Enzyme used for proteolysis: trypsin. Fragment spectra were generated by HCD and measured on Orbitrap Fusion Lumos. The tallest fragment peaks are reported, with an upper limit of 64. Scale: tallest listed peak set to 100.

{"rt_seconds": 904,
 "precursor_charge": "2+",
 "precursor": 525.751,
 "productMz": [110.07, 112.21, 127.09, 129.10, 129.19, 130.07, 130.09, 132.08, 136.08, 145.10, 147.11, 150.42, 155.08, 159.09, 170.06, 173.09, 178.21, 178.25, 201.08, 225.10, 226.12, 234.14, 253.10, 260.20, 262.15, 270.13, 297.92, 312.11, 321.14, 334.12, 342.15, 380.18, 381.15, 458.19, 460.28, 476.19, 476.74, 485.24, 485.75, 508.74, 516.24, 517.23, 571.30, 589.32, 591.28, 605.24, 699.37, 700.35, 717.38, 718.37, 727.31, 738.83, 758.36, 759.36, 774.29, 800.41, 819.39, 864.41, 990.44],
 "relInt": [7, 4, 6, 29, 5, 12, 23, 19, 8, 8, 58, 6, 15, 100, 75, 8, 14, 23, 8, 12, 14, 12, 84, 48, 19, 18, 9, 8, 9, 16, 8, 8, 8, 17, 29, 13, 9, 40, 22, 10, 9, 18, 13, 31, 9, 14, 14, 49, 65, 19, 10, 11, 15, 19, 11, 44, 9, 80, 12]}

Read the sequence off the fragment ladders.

A neutral mass of 1049.487 Da follows from the precursor at m/z 525.751 with charge 2+.

The y-ion series, read from the C-terminus, with a start of 19.018 (water plus a proton):
y1 147.11: +128.09 = K
y2 260.20: +113.09 = L/I
y4 460.28: +200.08 = tentatively A + E, or C + P, order unknown
y5 589.32: +129.04 = E
y6 717.38: +128.06 = Q
y7 864.41: +147.03 = M(+15.99)
The gap from the last y ion to the whole peptide (MH+) is 186.08, which corresponds to W

From these steps alone: WM(ox)QE[200.08 Da]LK. L is written for L/I.

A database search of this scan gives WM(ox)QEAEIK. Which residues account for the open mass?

AE accounts for the 200.08 gap (calc. 200.080).
Calculated mass 1049.485 Da; observed 1049.487 Da.

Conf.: confident, 99%
Assigned peaks:
imm(W)	159.09
y7	864.41
y6	717.38
y1	147.11
y6-NH3	700.35
y2	260.20
y7-CH4SO	800.41
y5	589.32
y4	460.28
y1-H2O	129.10
y1-NH3	130.09
precursor-NH3++	517.23
b2	334.12
y6-H2O	699.37
b6-CH4SO	727.31